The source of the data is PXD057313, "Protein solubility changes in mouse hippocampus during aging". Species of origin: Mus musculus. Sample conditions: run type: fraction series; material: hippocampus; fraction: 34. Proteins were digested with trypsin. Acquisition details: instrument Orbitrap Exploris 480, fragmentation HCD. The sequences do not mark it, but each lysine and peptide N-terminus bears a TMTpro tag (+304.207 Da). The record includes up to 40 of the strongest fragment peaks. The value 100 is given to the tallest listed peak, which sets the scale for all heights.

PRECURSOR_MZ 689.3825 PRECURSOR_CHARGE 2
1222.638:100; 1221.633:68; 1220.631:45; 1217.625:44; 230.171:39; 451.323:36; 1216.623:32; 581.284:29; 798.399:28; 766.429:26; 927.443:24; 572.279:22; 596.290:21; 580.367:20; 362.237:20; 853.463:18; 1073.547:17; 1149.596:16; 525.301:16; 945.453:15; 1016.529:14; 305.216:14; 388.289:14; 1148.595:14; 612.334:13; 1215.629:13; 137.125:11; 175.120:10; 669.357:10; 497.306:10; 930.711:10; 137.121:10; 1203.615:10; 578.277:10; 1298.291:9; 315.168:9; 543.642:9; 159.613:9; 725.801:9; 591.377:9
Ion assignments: 305.216 intact tag; 362.237 b1; 451.323 y1; 497.306 a2; 525.301 b2; 580.367 y2; 612.334 b3; 669.357 b4; 766.429 y4; 798.399 b5; 853.463 y5; 927.443 b6; 1016.529 y6
Top candidate: GYSGEEK
Chance of being right: 99%
Formula: C48[13C]14H98N10[15N]4O20
Calculated monoisotopic mass: 1376.7433 Da
Mass error: +5.2 ppm
Matched intensity: 29%
Bond coverage: 6 of 6
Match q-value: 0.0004
From protein: Tyrosine-protein phosphatase non-receptor type 5 (Ptpn5, P54830)
Position in protein: 337-343
Order not shown by the fragments: none